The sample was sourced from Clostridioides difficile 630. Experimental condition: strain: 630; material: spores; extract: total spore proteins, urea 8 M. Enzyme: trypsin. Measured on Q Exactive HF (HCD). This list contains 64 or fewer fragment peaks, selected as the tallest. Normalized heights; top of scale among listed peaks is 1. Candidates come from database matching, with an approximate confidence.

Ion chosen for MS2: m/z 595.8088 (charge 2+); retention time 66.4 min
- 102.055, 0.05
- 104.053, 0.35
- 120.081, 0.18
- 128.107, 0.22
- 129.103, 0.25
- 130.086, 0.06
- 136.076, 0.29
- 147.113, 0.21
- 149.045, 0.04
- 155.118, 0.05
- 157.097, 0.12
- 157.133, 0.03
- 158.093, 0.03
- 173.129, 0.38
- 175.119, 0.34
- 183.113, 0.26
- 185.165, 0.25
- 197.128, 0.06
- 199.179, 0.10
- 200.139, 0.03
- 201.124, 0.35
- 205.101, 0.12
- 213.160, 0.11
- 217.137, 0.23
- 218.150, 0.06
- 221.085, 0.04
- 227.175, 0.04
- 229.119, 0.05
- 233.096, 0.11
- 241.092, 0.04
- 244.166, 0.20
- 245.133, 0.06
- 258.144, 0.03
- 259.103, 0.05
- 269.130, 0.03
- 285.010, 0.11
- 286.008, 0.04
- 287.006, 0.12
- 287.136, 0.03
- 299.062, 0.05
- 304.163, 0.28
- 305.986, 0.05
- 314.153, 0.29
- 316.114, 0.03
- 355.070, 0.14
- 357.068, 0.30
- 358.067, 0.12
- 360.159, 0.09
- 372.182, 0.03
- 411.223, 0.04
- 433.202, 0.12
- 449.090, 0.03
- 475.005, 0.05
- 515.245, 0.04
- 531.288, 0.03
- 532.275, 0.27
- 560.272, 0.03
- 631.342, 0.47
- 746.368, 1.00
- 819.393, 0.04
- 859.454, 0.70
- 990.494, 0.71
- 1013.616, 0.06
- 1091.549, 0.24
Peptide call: VTMLDVVEER [99%]
PTMs: none | Calculated monoisotopic mass: 1189.6013 Da | Matched intensity: 64% | Species: Clostridioides difficile | Observed mass: 1189.603 Da
What each peak is: 102.055 -> E immonium, 104.053 -> M immonium, 158.093 -> y1-NH3, 173.129 -> a2, 175.119 -> y1, 183.113 -> b2-H2O, 201.124 -> b2, 205.101 -> internal-TM-CO, 217.137 -> internal-ML-CO, 229.119 -> internal-LD, 233.096 -> internal-TM, 245.133 -> internal-ML, 287.136 -> y2-NH3, 304.163 -> y2, 314.153 -> b3-H2O, 360.159 -> internal-MLD, 433.202 -> y3, 515.245 -> y4-NH3, 532.275 -> y4, 560.272 -> b5, 631.342 -> y5, 746.368 -> y6, 859.454 -> y7, 990.494 -> y8, 1091.549 -> y9